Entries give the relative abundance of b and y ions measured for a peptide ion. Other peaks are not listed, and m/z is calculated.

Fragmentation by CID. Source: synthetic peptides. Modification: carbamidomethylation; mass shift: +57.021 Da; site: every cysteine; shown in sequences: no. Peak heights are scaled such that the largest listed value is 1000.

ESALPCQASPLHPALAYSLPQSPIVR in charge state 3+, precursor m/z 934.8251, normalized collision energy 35
[288.119,20] <b3>; [398.737,40] <y7++>; [401.203,30] <b4>; [484.324,20] <y4>; [571.356,20] <y5>;
[699.415,10] <y6>; [756.433,30] <y14++>; [786.896,20] <b15++>; [796.468,590] <y7>; [822.414,30] <b16++>;
[824.962,30] <y15++>; [857.382,20] <b8>; [903.946,60] <b17++>; [909.552,60] <y8>; [944.414,10] <b9>;
[947.462,10] <b18++>; [973.547,110] <y18++>; [996.584,100] <y9>; [1004.004,180] <b19++>; [1009.065,60] <y19++>;
[1073.094,10] <y20++>; [1153.110,20] <y21++>; [1154.551,20] <b11>; [1159.647,60] <y10>; [1201.636,1000] <y22++>;
[1230.684,30] <y11>; [1258.178,30] <y23++>; [1293.697,20] <y24++>; [1314.678,20] <b25++>; [1511.858,30] <y14>

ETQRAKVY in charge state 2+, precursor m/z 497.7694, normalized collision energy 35
[182.081,80] <y1>; [281.150,200] <y2>; [357.698,30] <b6++>; [382.724,20] <y6++>; [407.233,1000] <b7++>;
[409.245,20] <y3>; [433.248,110] <y7++>; [480.282,250] <y4>; [515.257,20] <b4>; [586.294,50] <b5>;
[636.383,20] <y5>; [714.389,300] <b6>; [764.441,30] <y6>; [813.458,50] <b7>

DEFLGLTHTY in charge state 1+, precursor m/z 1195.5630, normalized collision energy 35
[392.145,20] <b3>; [420.188,160] <y3>; [505.229,20] <b4>; [521.235,170] <y4>; [562.251,30] <b5>;
[634.320,50] <y5>; [675.335,60] <b6>; [691.341,210] <y6>; [776.383,110] <b7>; [804.425,140] <y7>;
[913.441,420] <b8>; [951.493,290] <y8>; [1014.489,1000] <b9>; [1080.536,290] <y9>

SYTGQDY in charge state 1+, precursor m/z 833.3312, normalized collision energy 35
[251.103,20] <b2>; [297.108,30] <y2>; [352.150,110] <b3>; [409.172,30] <b4>; [425.167,110] <y3>;
[482.188,170] <y4>; [537.230,320] <b5>; [583.236,990] <y5>; [652.257,1000] <b6>; [746.299,20] <y6>

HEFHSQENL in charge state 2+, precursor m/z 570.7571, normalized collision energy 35
[246.145,60] <y2>; [267.109,90] <b2>; [375.187,100] <y3>; [383.667,80] <b6++>; [414.177,30] <b3>;
[448.188,180] <b7++>; [503.246,30] <y4>; [505.210,1000] <b8++>; [551.236,180] <b4>; [590.278,50] <y5>;
[638.268,60] <b5>; [727.337,30] <y6>; [766.327,140] <b6>; [874.405,100] <y7>; [895.369,190] <b7>;
[1003.448,50] <y8>; [1009.412,10] <b8>